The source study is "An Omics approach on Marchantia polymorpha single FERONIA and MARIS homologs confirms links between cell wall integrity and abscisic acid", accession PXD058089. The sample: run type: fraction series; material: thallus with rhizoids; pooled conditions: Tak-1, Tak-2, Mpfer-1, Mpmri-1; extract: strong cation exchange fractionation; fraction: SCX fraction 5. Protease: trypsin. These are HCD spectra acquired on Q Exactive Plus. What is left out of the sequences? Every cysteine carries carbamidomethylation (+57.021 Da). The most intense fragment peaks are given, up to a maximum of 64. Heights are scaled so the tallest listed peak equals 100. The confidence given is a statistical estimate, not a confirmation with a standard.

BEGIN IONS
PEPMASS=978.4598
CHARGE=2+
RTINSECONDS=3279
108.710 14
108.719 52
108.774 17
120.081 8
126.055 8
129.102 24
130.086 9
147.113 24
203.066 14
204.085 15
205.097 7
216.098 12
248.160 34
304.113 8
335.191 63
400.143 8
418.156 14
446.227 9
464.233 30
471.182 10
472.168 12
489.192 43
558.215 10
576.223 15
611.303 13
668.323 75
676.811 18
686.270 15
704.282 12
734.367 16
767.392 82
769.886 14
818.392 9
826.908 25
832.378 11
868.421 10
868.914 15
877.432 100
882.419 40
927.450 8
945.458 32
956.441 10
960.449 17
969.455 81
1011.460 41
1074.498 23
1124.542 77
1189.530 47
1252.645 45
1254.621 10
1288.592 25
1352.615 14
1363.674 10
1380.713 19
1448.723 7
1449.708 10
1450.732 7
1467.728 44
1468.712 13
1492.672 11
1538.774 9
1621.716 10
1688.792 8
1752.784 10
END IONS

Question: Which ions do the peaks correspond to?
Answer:
m/z 147.113: y1 +K
m/z 248.160: y2 +T
m/z 335.191: y3 +S
m/z 464.233: y4 +E
m/z 611.303: y5 +F
m/z 668.323: y6 +G
m/z 767.392: y7 +V
m/z 882.419: y8 +D
m/z 1011.460: y9 +E
m/z 1124.542: y10 +L
m/z 1252.645: y11 +K
m/z 1467.728: y13 +SQ
m/z 734.367: y13^2
m/z 1538.774: y14 +A
m/z 769.886: y14^2
m/z 826.908: y15^2 +N
m/z 877.432: y16^2 +T
m/z 203.066: b2 +SD
m/z 304.113: b3 +T
m/z 418.156: b4 +N
m/z 489.192: b5 +A
m/z 576.223: b6 +S
m/z 704.282: b7 +Q
m/z 832.378: b8 +K
m/z 945.458: b9 +L
m/z 1074.498: b10 +E
m/z 1189.530: b11 +D
m/z 1288.592: b12 +V
m/z 1621.716: b15 +GFE
m/z 129.102: y1-H2O
m/z 130.086: y1-NH3
m/z 446.227: y4-H2O
m/z 1363.674: y12-NH3
m/z 1449.708: y13-H2O
m/z 818.392: y15-NH3^2
m/z 868.421: y16-H2O^2
m/z 868.914: y16-NH3^2
m/z 400.143: b4-H2O
m/z 471.182: b5-H2O
m/z 472.168: b5-NH3
m/z 558.215: b6-H2O
m/z 686.270: b7-H2O
m/z 927.450: b9-H2O
m/z 969.455: p-H2O^2
m/z 205.097: int GF
m/z 216.098: int TN
m/z 120.081: imm(F)

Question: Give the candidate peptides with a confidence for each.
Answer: SDTNASQKLEDVGFESTK
Confidence: 99%
Not ruled out: none

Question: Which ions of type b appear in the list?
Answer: b2, b3, b4, b5, b6, b7, b8, b9, b10, b11, b12 and b15.

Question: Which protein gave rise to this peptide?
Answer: CBS domain-containing protein (AXG93_4751s1240, A0A176VE52), residues 31 to 48.